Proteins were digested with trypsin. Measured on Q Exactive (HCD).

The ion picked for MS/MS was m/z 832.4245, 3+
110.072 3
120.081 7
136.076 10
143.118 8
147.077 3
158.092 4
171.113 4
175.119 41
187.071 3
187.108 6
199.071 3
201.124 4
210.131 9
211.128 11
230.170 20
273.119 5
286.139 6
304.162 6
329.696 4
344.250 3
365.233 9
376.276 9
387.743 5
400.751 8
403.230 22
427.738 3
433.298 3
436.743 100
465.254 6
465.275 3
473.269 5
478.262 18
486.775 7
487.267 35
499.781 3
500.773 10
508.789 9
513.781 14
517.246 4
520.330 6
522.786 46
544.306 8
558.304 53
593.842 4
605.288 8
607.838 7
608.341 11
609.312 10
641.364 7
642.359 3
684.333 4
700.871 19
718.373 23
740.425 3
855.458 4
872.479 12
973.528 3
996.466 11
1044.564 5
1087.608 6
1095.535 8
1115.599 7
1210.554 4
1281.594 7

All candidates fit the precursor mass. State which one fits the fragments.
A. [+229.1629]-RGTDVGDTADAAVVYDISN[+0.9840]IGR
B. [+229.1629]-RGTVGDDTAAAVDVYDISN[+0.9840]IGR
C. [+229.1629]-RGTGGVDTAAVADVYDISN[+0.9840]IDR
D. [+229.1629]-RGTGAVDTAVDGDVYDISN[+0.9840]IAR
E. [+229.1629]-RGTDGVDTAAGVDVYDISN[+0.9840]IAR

C, sequence [+229.1629]-RGTGGVDTAAVADVYDISN[+0.9840]IDR.

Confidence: 98%
What each peak is: 175.119 y1 | 403.230 y3 | 605.288 y5 | 718.373 y6 | 996.466 y8 | 1095.535 y9 | 1210.554 y10 | 1281.594 y11 | 329.696 b5++ | 872.479 b7 | 436.743 b7++ | 973.528 b8 | 487.267 b8++ | 1044.564 b9 | 522.786 b9++ | 1115.599 b10 | 558.304 b10++ | 607.838 b11++ | 700.871 b13++ | 158.092 y1-NH3 | 273.119 y2-NH3 | 740.425 b6-NH3 | 855.458 b7-NH3 | 427.738 b7-H2O++ | 478.262 b8-H2O++ | 513.781 b9-H2O++ | 1087.608 a10 | 143.118 int. AV-CO | 171.113 int. AV | 187.071 int. AD | 201.124 int. IS | 286.139 int. VAD | 136.076 immonium Y | 230.170 cleaved tag